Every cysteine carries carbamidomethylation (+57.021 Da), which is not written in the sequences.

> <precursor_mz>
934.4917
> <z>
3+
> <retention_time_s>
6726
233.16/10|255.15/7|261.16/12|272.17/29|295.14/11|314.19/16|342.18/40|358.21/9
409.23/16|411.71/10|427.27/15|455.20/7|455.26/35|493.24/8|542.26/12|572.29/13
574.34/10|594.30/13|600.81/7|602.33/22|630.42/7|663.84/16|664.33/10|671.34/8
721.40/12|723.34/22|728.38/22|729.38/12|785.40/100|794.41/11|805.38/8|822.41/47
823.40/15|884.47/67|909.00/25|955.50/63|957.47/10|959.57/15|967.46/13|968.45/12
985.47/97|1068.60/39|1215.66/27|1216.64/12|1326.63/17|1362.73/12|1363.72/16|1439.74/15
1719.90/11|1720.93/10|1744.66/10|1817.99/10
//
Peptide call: HQNTLEVYPPFLFFLAVGGVYHPR
Probability correct: 0.99
Molecular formula: C136H193N33O32
Calculated mass: 2800.4489 Da
Precursor error: +1.5 ppm
Explained intensity: 75%
Cleavages seen: 15 of 23
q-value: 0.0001
Protein: Glutathione S-transferase 3, mitochondrial (MGST3, O14880)
Precursor neutral mass: 2800.453 Da
Ions assigned:
- 233.16: internal FL-28
- 255.15: y2-17
- 261.16: internal FL
- 272.17: y2
- 295.14: internal FF
- 342.18: internal PPF
- 358.21: internal PFL
- 409.23: y3
- 411.71: b7(2+)
- 493.24: b8(2+)
- 572.29: y4
- 594.30: b5
- 602.33: internal PPFLF
- 663.84: b11(2+)
- 723.34: b6
- 728.38: y6
- 785.40: y7
- 805.38: b7-17
- 822.41: b7
- 884.47: y8
- 909.00: y16(2+)
- 955.50: y9
- 967.46: b8-18
- 968.45: b8-17
- 985.47: b8
- 1068.60: y10
- 1215.66: y11
- 1326.63: b11
- 1362.73: y12
- 1439.74: b12

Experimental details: The material is from Homo sapiens. Sample details: strain: SGBS; material: differentiating adipocytes (cells); treatment: adipogenic differentiation; extract: acetyl-lysine immunoaffinity enriched peptides. The protease here was trypsin. Instrument: Q Exactive HF.